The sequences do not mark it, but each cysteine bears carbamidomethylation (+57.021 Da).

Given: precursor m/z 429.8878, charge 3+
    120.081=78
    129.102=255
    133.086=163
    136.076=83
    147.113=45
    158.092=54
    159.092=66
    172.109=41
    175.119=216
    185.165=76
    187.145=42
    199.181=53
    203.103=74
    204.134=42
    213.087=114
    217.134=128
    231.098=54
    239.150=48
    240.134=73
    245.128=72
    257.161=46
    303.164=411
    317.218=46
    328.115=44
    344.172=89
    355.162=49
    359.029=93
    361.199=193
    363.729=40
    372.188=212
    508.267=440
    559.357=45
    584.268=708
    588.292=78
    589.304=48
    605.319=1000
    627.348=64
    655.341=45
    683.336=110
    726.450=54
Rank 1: KQDPDVPFWR
Chance of being right: 0.99
Modified residues: none; Molecular formula: C60H86N16O16; Precursor mass error: +0.6 ppm; Explained intensity: 76%; Bonds covered: 7 of 9; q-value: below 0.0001; Protein's organism: Homo sapiens; Precursor neutral mass: 1286.642 Da; Stretches of unproven order: K1-Q2, P4-D5
Annotation: b2-H2O++ 120.08, y1-NH3 158.09, imm(W) 159.09, y1 175.12, internal DP 213.09, internal PF-CO 217.13, b2-H2O 239.15, b2-NH3 240.13, internal PF 245.13, b2 257.16, y4++ 303.16, internal DPD 328.12, y2-NH3 344.17, b3-NH3 355.16, y2 361.20, b3 372.19, y3 508.27, b5 584.27, y4-NH3 588.29, y4 605.32, a6 655.34, b6 683.34

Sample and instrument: Derived from Homo sapiens. The study characterises the protein content of stress granules in a neural human cell model carrying wild-type FUS or the ALS-linked FUS P525L mutant. Stress granules induced by arsenite were immunoprecipitated through GFP-tagged G3BP1, with beads-only controls, in triplicate. Sample details: material: stress granule immunoprecipitate; genotype: FUS P525L; treatment: anti-GFP pull-down (GFP-G3BP1); stress: sodium arsenite 0.5 mM. Digest: trypsin. Fragmentation: HCD; instrument: Orbitrap Exploris 480.